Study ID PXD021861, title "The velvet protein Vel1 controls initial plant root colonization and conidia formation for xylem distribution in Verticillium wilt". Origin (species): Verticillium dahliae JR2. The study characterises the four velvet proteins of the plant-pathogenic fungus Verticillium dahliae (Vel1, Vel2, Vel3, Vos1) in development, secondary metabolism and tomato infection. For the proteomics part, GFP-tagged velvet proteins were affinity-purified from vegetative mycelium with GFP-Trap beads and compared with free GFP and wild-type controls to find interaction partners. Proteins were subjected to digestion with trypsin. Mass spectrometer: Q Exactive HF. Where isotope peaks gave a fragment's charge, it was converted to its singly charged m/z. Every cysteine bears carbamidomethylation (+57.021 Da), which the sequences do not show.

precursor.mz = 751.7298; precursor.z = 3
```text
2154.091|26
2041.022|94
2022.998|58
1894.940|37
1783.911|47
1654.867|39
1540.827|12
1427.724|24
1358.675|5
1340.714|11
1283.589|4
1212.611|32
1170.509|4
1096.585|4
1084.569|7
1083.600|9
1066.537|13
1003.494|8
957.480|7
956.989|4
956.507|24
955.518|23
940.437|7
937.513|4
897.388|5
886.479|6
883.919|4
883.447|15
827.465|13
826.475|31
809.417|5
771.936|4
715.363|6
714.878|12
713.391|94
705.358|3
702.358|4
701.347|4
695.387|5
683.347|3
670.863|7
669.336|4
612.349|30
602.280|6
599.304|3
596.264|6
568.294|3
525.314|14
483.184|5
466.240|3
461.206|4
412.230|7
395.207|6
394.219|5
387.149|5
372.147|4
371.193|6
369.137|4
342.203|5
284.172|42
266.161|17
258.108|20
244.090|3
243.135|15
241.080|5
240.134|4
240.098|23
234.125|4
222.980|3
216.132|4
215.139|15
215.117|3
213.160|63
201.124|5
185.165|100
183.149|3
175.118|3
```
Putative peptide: VLEQENLSKEQEITSLQHK (prob. 99%)
Molecular formula: C96H161N27O35; Calculated monoisotopic mass: 2252.1648 Da; Intensity explained: 85%; Bonds covered: 16 of 18; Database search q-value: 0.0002; Taxon: Verticillium dahliae
Fragment matches:
ion	m/z
y2+	284.172
y3+	412.230
y4+	525.314
y5+	612.349
y6+	713.391
y7+	826.475
y8+	955.518
y9+	1083.600
y10+	1212.611
y11+	1340.714
y11++	670.863
y13+	1540.827
y14+	1654.867
y15+	1783.911
y16++	956.507
y17+	2041.022
y18+	2154.091
b2+	213.160
b3+	342.203
b5+	599.304
b12+	1427.724
y2-H2O+	266.161
y3-H2O+	394.219
y3-NH3+	395.207
y6-H2O+	695.387
y8-H2O+	937.513
y9-NH3+	1066.537
y15-H2O++	883.447
y16-NH3+	1894.940
y17-H2O+	2022.998
b7-NH3+	809.417
b12-H2O++	705.358
a2+	185.165
internal LS	201.124
internal IT	215.139
internal SK	216.132
internal EQ-H2O	240.098
internal LE	243.135
internal EQ	258.108
internal LEQ	371.193
internal EQE	387.149
internal SLQH	466.240